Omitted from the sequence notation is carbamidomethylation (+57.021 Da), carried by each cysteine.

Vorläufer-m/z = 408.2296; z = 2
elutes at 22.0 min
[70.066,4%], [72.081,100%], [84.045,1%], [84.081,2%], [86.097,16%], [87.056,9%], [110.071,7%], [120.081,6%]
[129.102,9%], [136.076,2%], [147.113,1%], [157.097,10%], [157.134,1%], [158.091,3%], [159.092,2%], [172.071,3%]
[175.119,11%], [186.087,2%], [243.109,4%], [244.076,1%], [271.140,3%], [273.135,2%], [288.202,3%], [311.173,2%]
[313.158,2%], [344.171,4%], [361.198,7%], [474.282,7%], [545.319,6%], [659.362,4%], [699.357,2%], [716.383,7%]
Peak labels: {"y1 +R": 175.119, "y2 +W": 361.198, "y3 +L": 474.282, "y4 +A": 545.319, "y5 +N": 659.362, "y6 +G": 716.383, "b2 +VG": 157.097, "b3 +N": 271.140, "y1-NH3": 158.091, "y2-NH3": 344.171, "y6-NH3": 699.357, "a2": 129.102, "int GN": 172.071, "int NA": 186.087, "int GNA": 243.109, "immonium V": 72.081, "immonium L/I": 86.097, "immonium N": 87.056, "immonium W": 159.092}
Ranking:
- VGNALWR (prob. 99%)
Modifications: none; Theoretical neutral mass: 814.4450 Da; Matched intensity: 86%; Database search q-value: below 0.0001; Source protein: Nuclear pore complex protein Nup205 (NUP205, Q92621); Protein's organism: Homo sapiens; Measured neutral mass: 814.445 Da

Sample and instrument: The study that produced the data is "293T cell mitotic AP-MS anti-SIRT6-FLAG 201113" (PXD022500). The biological material was derived from Homo sapiens. Recorded for this sample: strain: HEK293T; material: cells; treatment: paclitaxel (mitotic arrest); time: mitosis; medium: DMEM with 10% fetal bovine serum; extract: anti-FLAG immunoprecipitation, in-gel digest. The digestion used trypsin. Fragmentation was carried out by HCD, with Q Exactive HF as the instrument.